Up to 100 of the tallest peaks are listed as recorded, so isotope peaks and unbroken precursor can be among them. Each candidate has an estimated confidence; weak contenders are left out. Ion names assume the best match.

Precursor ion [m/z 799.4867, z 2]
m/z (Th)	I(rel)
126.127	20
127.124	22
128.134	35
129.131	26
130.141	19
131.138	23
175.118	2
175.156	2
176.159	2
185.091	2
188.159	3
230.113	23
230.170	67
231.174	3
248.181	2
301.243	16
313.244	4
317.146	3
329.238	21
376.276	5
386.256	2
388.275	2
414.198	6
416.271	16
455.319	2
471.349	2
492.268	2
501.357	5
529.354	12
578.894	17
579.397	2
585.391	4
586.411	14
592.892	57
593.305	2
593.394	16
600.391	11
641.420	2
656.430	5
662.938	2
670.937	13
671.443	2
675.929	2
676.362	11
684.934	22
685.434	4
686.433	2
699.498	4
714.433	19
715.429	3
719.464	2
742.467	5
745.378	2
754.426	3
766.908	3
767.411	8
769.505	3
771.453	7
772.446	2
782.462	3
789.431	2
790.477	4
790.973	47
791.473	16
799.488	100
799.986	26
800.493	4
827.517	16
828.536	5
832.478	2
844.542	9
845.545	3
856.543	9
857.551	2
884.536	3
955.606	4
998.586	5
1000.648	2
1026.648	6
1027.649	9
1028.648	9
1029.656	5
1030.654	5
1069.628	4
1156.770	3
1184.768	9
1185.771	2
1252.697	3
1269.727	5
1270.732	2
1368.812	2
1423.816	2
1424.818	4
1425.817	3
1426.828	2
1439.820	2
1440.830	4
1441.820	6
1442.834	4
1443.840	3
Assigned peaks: tag reporter = 126.127; tag reporter = 127.124; tag reporter = 128.134; tag reporter = 129.131; tag reporter = 130.141; tag reporter = 131.138; internal-PS = 185.091; y2 = 230.113; cleaved tag = 230.170; cleaved tag isotope = 231.174; a1 = 301.243; y3 = 317.146; b1 = 329.238; a2 = 388.275; y4 = 414.198; b2 = 416.271; internal-K(tmt)P = 455.319; internal-LK(tmt) = 471.349; a3 = 501.357; b3 = 529.354; internal-NLK(tmt) = 585.391; b7 2+ = 592.892; b7 2+ isotope = 593.394; b4 = 600.391; b8 2+ = 641.420; internal-ANLK(tmt) = 656.430; b9-H2O 2+ = 675.929; b9 2+ = 684.934; b9 2+ isotope = 685.434; b5 = 714.433; y5-NH3 = 754.426; y5 = 771.453; p-H2O 2+ = 790.477; p-NH3 2+ = 790.973; p-NH3 2+ isotope = 791.473; p 2+ = 799.488; p 2+ isotope = 799.986; p 2+ 2nd isotope = 800.493; b6 = 827.517; y6 = 884.536; y7 = 998.586; y8 = 1069.628; b7 = 1184.768; b7 isotope = 1185.771; y10-NH3 = 1252.697; y10 = 1269.727; y10 isotope = 1270.732
Top hit: (tmt)-VSLANLK(tmt)PSPN - 0.99
Formula: C66[13C]8H126N16[15N]2O20
Precursor mass error: -1.0 ppm
Share of listed intensity explained: 76%
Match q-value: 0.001
Protein's organism: Mus musculus
Termini: one end was not made by the enzyme
Order taken from the database: P10-N11

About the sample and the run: The study covers Homo sapiens and Mus musculus. Conditions of this sample: method: TMT isobaric labelling, high pH reversed-phase fractionation, nanoLC-MS/MS DDA; fraction: fraction 7. The peptides come from proteins digested with trypsin. The peptide ions were fragmented by HCD.